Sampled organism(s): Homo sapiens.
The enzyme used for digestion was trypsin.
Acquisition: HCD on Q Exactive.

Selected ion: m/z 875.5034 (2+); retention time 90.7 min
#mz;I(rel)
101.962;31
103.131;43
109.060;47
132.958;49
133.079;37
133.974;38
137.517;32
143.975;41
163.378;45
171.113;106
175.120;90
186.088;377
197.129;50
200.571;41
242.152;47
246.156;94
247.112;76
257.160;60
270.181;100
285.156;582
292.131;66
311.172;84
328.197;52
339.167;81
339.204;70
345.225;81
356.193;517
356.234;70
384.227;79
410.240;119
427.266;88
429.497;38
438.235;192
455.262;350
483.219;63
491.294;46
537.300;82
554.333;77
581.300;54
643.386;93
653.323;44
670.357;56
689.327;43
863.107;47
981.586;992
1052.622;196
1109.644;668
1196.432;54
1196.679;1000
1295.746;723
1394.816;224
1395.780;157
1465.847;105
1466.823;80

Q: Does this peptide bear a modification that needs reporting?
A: No, nothing to report.

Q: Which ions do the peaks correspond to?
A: int VA 171.113, y1 175.120, b2 186.088, int LQ 242.152, y2 246.156, a3 257.160, int VAV 270.181, b3 285.156, y3-NH3 328.197, b4-NH3 339.167, int PLQ 339.204, y3 345.225, b4 356.193, int NVAV 384.227, int APLQ 410.240, a5 427.266, b5-NH3 438.235, b5 455.262, y9++ 491.294, b6-NH3 537.300, b6 554.333, y6 643.386, y9 981.586, y10 1052.622, y11 1109.644, y12 1196.679, y13 1295.746, y14 1394.816, y15 1465.847

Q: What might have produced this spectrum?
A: ANVAVVSGAPLQGQLVAR (prob. 98%)

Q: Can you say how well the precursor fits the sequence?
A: The computed m/z is 875.5021; the error is therefore +1.4 ppm.

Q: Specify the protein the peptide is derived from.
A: Syntenin-1 (SDCBP, O00560), residues 68 to 85.

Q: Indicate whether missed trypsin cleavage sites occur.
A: Missed sites: 0.

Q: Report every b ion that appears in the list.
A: b2, b3, b4, b5 and b6.